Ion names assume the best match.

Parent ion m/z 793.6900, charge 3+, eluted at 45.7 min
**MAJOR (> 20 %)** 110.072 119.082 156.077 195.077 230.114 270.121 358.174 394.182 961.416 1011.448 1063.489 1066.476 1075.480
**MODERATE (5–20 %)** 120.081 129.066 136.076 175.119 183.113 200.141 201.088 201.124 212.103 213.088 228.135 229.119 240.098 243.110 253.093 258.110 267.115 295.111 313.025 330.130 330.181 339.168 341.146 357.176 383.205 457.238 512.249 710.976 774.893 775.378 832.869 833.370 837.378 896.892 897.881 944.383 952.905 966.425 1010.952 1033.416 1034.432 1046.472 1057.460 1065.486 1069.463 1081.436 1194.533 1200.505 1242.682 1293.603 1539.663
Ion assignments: 156.077 -> y1 +H | 270.121 -> y2 +N | 383.205 -> y3 +L | 512.249 -> y4 +E | 1063.489 -> y8 | 832.869 -> y13^2 | 896.892 -> y14^2 +Q | 961.416 -> y15^2 +E | 1010.952 -> y16^2 +V | 230.114 -> b2 +TQ | 358.174 -> b3 +Q | 457.238 -> b4 +V | 253.093 -> y2-17 | 952.905 -> y15-17^2 | 1066.476 -> y17-17^2 | 212.103 -> b2-18 | 213.088 -> b2-17 | 341.146 -> b3-17 | 330.181 -> a3 | 200.141 -> internal QV-28 | 201.124 -> internal VE-28 | 228.135 -> internal QV | 229.119 -> internal VE | 240.098 -> internal EQ-18 | 258.110 -> internal EQ | 339.168 -> internal QVE-18 | 357.176 -> internal QVE | 110.072 -> immonium H | 120.081 -> immonium F | 136.076 -> immonium Y | 833.370 -> y13^2 13C | 1011.448 -> y16^2 13C
Best candidate: TQQVEQDMFAHPYQYELNH selected as M+1
Confidence in the match: high, 90%
PTMs: none
Explained intensity: 61%
Cleavages seen: 10 of 18
Protein's organism: Homo sapiens
Measured neutral mass: 2378.048 Da (M+1 peak)

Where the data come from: Sample from Homo sapiens. Fragmentation technique: HCD.